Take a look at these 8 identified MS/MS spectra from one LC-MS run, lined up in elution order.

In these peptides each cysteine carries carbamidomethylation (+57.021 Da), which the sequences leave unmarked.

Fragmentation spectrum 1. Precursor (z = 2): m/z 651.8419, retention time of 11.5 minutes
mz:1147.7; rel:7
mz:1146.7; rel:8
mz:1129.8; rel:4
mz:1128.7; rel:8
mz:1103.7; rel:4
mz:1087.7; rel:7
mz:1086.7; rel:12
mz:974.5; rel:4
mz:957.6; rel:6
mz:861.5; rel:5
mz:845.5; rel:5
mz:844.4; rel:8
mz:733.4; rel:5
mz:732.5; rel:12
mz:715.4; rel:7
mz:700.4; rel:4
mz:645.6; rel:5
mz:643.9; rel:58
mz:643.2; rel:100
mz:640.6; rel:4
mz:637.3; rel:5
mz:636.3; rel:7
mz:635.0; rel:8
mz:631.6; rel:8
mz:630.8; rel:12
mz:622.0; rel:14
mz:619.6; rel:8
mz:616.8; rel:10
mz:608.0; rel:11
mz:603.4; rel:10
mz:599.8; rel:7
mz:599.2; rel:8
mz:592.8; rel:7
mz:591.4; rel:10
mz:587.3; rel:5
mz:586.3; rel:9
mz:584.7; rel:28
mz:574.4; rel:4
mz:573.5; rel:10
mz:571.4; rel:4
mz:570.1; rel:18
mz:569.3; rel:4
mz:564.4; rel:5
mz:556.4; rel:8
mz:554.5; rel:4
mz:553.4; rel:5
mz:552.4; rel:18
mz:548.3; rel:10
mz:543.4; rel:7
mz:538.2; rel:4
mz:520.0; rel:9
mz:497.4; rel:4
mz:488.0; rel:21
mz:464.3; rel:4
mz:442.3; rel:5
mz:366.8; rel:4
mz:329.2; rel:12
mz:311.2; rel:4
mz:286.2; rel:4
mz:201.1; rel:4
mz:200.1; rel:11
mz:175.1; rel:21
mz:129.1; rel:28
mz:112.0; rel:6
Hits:
1. AKEIEESANRR (99%)
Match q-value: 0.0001; Protein: Formation of crista junctions protein 1 (TGME49_213670, S8F910); Protein positions: 495-505
Peak labels: 643.2 is precursor-H2O 2+, 488.0 is y8 2+, 175.1 is y1, 552.4 is y9 2+, 329.2 is b3, 732.5 is y6, 1086.7 is y9-NH3, 200.1 is b2, 616.8 is y10 2+, 603.4 is y5, 586.3 is y5-NH3, 1128.7 is b10, 844.4 is y7-NH3, 715.4 is y6-NH3, 1087.7 is y9-NH3 isotope, 957.6 is y8-NH3, 845.5 is y7-NH3 isotope, 733.4 is y6 isotope, 861.5 is y7, 442.3 is b4, 366.8 is y6 2+, 700.4 is b6, 974.5 is y8, 311.2 is b3-H2O, 1103.7 is y9, 1129.8 is b10 isotope

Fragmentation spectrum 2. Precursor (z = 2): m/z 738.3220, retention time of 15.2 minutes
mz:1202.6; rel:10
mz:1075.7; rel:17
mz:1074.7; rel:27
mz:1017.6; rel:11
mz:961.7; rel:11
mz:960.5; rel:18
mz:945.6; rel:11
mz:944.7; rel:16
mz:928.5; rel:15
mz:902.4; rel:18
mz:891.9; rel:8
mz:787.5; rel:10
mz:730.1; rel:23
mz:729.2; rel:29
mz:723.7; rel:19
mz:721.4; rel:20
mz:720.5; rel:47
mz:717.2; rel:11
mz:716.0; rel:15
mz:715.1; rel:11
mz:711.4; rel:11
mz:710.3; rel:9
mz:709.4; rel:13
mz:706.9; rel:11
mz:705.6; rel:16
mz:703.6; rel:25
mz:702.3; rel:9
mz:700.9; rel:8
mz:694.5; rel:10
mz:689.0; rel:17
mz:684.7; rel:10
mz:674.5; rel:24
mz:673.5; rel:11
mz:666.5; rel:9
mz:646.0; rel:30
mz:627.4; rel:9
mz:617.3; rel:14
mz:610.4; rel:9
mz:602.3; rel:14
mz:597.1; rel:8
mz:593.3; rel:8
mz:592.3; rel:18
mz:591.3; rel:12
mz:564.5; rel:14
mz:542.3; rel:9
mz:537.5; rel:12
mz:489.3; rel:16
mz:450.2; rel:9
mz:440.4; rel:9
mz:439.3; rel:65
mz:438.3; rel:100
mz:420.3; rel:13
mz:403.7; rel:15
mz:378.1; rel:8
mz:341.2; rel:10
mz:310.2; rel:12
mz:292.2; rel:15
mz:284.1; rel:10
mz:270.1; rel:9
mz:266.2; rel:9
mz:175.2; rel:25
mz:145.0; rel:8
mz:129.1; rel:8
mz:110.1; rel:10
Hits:
1. SGEGAGDDGLQGEQR (99%)
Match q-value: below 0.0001; Protein: RAP domain-containing protein (TGME49_267775, S8F225); Protein positions: 758-772
Peak labels: 1074.7 is y10, 175.2 is y1, 902.4 is y8, 1075.7 is y10 isotope, 489.3 is y4, 617.3 is y5, 1017.6 is y9, 787.5 is y7, 1202.6 is y12, 666.5 is y13 2+, 145.0 is b2

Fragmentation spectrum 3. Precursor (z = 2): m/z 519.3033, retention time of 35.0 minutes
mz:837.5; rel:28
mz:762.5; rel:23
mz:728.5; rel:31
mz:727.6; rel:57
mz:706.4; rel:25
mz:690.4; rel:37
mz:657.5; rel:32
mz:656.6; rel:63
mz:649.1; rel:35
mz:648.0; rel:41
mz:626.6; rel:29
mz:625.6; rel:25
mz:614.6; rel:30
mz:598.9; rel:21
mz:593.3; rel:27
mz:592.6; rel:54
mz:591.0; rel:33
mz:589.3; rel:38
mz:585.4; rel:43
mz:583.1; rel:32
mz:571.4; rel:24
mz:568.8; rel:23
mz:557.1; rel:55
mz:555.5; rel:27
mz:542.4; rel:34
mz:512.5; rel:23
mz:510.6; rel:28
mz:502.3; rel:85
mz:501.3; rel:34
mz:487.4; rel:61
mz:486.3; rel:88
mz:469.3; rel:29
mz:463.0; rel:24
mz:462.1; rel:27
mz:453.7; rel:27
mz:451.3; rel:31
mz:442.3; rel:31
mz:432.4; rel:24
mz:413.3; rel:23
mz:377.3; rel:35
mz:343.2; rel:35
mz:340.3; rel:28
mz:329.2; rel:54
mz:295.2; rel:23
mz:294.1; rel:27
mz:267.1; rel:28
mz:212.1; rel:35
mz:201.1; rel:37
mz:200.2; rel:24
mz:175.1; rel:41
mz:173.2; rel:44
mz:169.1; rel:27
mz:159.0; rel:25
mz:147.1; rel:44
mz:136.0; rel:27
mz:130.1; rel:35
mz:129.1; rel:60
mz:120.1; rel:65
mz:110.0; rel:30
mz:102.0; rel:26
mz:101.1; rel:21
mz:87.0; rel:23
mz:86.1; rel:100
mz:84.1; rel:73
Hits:
1. NPVAAVPLEK (99%)
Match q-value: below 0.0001; Protein: Uncharacterized protein (TGME49_229790, S8F059); Protein positions: 744-753
Peak labels: 86.1 is imm. L/I, 486.3 is y4, 656.6 is y6, 129.1 is y1-H2O, 727.6 is y7, 147.1 is y1, 585.4 is y5, 212.1 is b2, 657.5 is y6 isotope, 728.5 is y7 isotope, 469.3 is y4-NH3, 510.6 is precursor-H2O 2+, 294.1 is b3-NH3, 762.5 is b8

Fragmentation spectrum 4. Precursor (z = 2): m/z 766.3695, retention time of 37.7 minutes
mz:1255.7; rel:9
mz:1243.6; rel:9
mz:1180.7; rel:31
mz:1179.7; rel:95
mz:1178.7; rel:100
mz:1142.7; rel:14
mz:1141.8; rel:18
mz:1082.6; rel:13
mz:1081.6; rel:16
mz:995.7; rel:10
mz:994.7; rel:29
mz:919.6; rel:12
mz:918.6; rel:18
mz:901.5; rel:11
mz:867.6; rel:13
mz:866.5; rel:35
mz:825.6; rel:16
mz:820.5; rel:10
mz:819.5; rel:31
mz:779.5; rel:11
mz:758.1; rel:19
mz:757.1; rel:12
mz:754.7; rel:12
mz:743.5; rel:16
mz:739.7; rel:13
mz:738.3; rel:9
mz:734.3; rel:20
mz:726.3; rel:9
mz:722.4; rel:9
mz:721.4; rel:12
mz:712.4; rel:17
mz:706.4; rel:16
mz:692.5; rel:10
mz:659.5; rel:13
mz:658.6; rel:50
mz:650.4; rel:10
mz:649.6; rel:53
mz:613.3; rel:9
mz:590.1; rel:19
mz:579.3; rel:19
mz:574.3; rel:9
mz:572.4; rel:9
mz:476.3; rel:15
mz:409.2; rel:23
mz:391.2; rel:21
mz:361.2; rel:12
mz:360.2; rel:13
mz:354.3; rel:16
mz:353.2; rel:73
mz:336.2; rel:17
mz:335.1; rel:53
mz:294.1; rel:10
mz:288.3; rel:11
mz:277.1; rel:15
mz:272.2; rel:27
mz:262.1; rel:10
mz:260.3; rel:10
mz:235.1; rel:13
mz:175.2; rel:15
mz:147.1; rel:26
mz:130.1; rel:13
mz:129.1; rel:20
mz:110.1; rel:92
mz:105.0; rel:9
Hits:
1. M(ox)ENFQSSLGIHPR (99%)
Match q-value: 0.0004; Protein: ATP-dependent metallopeptidase HflB subfamily protein (TGME49_202630, S8F993); Protein positions: 549-561
Peak labels: 110.1 is imm. H, 866.5 is y8, 994.7 is y9, 272.2 is y2, 409.2 is y3, 391.2 is b3, 579.3 is y5, 1141.8 is y10, 175.2 is y1, 277.1 is b2, 1142.7 is y10 isotope, 867.6 is y8 isotope, 779.5 is y7, 692.5 is y6, 995.7 is y9 isotope, 1255.7 is y11, 1243.6 is b11-NH3

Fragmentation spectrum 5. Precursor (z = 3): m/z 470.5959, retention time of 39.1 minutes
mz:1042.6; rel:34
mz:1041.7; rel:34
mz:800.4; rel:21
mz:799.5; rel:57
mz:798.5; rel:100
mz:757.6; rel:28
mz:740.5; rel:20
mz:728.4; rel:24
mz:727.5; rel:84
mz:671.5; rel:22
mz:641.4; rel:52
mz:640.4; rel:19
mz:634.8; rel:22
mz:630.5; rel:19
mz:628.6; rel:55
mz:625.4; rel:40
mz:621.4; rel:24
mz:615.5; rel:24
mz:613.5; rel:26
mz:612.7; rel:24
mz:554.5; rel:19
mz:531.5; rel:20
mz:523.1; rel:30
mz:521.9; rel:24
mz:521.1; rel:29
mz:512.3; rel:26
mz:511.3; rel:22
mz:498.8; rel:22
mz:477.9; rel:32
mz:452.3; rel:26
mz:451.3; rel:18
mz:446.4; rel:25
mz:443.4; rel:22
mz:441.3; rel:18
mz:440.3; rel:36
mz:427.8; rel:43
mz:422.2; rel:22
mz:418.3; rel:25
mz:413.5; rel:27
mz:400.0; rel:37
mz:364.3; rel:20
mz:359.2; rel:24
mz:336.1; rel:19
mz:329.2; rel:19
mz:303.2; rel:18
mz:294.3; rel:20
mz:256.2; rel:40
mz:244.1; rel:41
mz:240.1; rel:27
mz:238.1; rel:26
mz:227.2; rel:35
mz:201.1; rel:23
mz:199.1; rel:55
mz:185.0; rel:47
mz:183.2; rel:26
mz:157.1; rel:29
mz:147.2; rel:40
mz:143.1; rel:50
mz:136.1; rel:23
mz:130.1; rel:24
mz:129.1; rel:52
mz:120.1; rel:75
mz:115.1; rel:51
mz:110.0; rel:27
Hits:
1. AALLSGVASEAHGVK (99%)
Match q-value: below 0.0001; Protein: Centrosomal protein of 44 kDa (TGME49_313790, S8G2T0); Protein positions: 111-125
Peak labels: 798.5 is y8, 727.5 is y7, 799.5 is y8 isotope, 115.1 is a2, 143.1 is b2, 147.2 is y1, 256.2 is b3, 400.0 is y8 2+, 440.3 is y4, 1041.7 is y11, 477.9 is y10 2+, 110.0 is imm. H, 512.3 is y11-H2O 2+, 728.4 is y7 isotope, 511.3 is y5, 634.8 is y13 2+, 364.3 is y7 2+, 554.5 is b12 2+, 640.4 is y6, 303.2 is y3

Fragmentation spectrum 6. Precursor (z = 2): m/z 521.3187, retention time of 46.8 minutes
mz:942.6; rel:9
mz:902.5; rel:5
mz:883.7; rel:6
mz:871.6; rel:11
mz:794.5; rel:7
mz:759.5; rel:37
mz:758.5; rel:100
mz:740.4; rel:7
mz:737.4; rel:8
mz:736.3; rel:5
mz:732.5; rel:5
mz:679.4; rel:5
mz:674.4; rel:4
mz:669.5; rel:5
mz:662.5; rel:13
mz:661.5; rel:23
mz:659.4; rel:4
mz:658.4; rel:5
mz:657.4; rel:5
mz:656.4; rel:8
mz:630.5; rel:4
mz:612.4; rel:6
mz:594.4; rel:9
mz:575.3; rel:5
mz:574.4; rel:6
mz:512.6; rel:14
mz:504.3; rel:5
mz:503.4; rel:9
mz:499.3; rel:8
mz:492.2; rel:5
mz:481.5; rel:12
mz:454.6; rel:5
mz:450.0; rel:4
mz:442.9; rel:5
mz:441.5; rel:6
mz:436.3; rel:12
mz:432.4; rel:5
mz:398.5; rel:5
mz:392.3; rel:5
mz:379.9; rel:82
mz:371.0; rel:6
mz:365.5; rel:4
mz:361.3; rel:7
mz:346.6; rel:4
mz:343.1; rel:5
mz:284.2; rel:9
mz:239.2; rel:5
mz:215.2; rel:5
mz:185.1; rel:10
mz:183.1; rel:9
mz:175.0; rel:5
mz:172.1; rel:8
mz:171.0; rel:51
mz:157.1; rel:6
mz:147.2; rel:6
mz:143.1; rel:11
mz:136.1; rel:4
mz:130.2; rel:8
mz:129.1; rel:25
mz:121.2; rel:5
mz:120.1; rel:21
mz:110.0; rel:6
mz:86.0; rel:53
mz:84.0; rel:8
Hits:
1. VALPSAAATLK (99%)
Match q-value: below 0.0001; Protein: Uncharacterized protein (TGME49_255160, S8F0C2); Protein positions: 81-91
Peak labels: 758.5 is y8, 379.9 is y8 2+, 86.0 is imm. L/I, 171.0 is b2, 759.5 is y8 isotope, 129.1 is y1-H2O, 661.5 is y7, 512.6 is precursor-H2O 2+, 662.5 is y7 isotope, 436.3 is y9 2+, 871.6 is y9, 143.1 is a2, 942.6 is y10, 503.4 is y5, 284.2 is b3, 361.3 is y3, 740.4 is y8-H2O, 147.2 is y1, 574.4 is y6, 432.4 is y4

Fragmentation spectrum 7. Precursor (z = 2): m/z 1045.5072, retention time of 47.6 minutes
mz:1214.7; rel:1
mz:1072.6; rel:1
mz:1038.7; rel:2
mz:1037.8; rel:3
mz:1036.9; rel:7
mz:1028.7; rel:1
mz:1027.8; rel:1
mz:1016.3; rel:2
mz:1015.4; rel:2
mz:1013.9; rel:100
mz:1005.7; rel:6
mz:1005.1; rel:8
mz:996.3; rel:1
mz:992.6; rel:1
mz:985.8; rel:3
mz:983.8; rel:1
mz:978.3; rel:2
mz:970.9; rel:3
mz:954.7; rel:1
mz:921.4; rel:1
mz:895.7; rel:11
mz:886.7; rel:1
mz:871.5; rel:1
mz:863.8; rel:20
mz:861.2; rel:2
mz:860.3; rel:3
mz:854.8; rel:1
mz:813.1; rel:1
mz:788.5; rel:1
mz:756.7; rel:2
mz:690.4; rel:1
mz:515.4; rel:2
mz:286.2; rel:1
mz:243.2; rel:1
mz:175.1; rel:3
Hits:
1. KGDWGNREEM(ox)INELVQR (90%)
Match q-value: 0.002; Protein: Ribosomal protein RPL7 (RPL7, A0A125YUF7); Protein positions: 240-256
Peak labels: 895.7 is y14 2+, 175.1 is y1, 515.4 is y4

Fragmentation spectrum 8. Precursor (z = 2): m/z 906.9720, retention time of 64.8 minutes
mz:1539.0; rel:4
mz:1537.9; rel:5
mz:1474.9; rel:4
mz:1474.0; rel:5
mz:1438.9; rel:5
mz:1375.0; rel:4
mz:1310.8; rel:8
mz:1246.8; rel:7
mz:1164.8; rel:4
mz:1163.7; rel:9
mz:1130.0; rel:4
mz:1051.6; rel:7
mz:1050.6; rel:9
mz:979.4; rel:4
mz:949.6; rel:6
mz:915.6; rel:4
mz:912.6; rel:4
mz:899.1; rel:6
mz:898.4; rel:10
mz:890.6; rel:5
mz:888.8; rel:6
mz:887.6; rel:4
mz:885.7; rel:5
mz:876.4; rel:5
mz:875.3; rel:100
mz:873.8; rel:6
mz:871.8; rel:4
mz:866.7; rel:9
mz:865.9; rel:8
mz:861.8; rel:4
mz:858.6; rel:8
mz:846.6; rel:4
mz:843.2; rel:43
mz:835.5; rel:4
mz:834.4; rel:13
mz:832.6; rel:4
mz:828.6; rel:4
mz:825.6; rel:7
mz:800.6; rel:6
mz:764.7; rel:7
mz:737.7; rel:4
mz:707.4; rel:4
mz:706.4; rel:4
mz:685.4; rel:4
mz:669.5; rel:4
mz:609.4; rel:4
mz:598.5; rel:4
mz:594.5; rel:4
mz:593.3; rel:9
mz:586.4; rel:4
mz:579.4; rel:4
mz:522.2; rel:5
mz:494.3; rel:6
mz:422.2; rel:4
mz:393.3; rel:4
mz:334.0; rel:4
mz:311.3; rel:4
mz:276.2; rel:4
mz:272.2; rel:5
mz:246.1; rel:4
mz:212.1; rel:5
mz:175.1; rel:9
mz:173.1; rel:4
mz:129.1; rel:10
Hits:
1. KM(ox)VQM(ox)LTDQIVTAFR (99%)
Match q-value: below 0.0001; Protein: Uncharacterized protein (TGME49_234270, S8GEH3); Protein positions: 1600-1614
Peak labels: 843.2 is y14 2+, 834.4 is y7, 593.3 is y5, 1050.6 is y9, 175.1 is y1, 1163.7 is y10, 1310.8 is y11, 1051.6 is y9 isotope, 949.6 is y8, 494.3 is y4, 1537.9 is y13, 1438.9 is y12, 846.6 is b7-H2O, 979.4 is b8, 594.5 is y5 isotope, 835.5 is y7 isotope, 1164.8 is y10 isotope, 1539.0 is y13 isotope, 276.2 is b2, 393.3 is y3, 706.4 is y6

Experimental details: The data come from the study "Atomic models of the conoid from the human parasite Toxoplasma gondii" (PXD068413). The specimen is from Toxoplasma gondii. Isolated conoid preparation run on 12% Bis-Tris SDS-PAGE, lanes cut into three sections and pooled, in-gel trypsin digestion; 2 h gradient on C18 CSH nanocolumn, Orbitrap Eclipse OT-IT-HCD. enzyme=trypsin. For these measurements the instrument was Orbitrap Eclipse. MS2 resolution: low (0.5 m/z tolerance).